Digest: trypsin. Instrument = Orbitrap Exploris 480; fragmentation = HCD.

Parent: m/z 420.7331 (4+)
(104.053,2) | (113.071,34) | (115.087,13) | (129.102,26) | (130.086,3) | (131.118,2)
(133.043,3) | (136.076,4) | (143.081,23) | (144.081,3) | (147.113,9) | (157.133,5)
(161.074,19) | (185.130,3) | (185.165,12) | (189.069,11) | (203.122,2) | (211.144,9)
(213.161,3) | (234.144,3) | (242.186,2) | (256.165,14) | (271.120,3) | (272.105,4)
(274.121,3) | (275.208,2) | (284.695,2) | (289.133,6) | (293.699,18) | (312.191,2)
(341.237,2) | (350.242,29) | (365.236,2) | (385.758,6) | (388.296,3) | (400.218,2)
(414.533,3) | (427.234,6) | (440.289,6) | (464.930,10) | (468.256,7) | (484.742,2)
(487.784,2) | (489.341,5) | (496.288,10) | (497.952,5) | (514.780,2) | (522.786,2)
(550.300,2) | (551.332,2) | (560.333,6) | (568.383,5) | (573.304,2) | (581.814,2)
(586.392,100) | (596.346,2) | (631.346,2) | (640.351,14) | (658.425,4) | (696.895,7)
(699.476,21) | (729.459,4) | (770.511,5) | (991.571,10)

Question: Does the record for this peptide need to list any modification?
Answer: Yes, the peptide is modified: carbamidomethylation on C5.

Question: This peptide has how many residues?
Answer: The peptide is 15 residues long.

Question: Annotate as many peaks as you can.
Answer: 147.113 y1+ +K, 234.144 y2+ +S, 468.256 y4+ +PH, 596.346 y5+ +K, 991.571 y9+, 496.288 y9++, 560.333 y10++ +K, 640.351 y11++ +C(+57.02), 427.234 y11+++, 696.895 y12++ +L, 464.930 y12+++, 497.952 y13+++ +V, 189.069 b2+ +GM, 129.102 y1-H2O+, 130.086 y1-NH3+, 551.332 y10-H2O++, 631.346 y11-H2O++, 161.074 a2+, 104.053 Imm-M, 133.043 Imm-C(cam)

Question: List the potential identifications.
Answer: GMVLC(+57.02)KPGQIKPHSK, 99%
Probably co-isolated: AALPTLKK (2+, m/z 421.28): 143.081 b2+, 256.165 b3+, 275.208 y2+, 489.341 y4+, 586.392 y5+, 699.476 y6+, 770.511 y7+